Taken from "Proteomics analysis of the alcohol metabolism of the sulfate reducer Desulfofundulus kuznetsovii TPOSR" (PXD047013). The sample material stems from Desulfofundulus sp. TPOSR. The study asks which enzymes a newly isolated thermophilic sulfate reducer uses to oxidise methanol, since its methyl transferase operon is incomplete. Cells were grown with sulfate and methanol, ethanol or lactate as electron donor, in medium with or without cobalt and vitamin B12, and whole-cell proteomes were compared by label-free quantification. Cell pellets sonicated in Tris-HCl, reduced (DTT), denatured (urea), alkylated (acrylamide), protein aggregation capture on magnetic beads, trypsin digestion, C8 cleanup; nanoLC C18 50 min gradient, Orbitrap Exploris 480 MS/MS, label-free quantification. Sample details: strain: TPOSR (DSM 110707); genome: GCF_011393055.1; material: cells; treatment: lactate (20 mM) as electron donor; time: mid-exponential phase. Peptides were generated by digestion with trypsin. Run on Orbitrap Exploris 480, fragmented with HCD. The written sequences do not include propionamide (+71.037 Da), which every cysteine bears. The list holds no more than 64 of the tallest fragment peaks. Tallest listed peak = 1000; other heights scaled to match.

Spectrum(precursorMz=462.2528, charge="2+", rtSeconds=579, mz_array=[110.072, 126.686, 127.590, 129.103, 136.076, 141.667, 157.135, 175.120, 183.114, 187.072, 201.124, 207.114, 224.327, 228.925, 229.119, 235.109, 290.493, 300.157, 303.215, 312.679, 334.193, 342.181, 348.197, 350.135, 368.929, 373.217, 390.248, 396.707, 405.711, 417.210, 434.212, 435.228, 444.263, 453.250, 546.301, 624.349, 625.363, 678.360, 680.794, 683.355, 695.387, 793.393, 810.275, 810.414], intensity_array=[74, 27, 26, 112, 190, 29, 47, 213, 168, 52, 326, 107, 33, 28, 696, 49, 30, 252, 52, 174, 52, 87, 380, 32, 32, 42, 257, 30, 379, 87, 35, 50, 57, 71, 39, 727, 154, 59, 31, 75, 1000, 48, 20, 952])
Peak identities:
y1	175.120
y2	303.215
y3	390.248
y5	624.349
y5++	312.679
y6	695.387
y6++	348.197
y7	810.414
y7++	405.711
b2	229.119
b3	300.157
y4-NH3	444.263
y6-NH3	678.360
y7-NH3	793.393
y7-H2O++	396.707
a2	201.124
prec-H2O++	453.250
int(DA)	187.072
int(AY-CO)	207.114
int(AY)	235.109
int(DAY)	350.135
imm(Y)	136.076
Potential peptides:
1. LDAYASKR [near certain, 99%]
Modifications: none
Cleavages seen: 6 of 7
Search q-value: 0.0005
Protein match: Uncharacterized protein family (UPF0175) (SAMN02745219_02624, A0A1M6JJN1)
Residues: 19-26
Measured neutral mass: 922.491 Da
Order not shown by the fragments: Y4-A5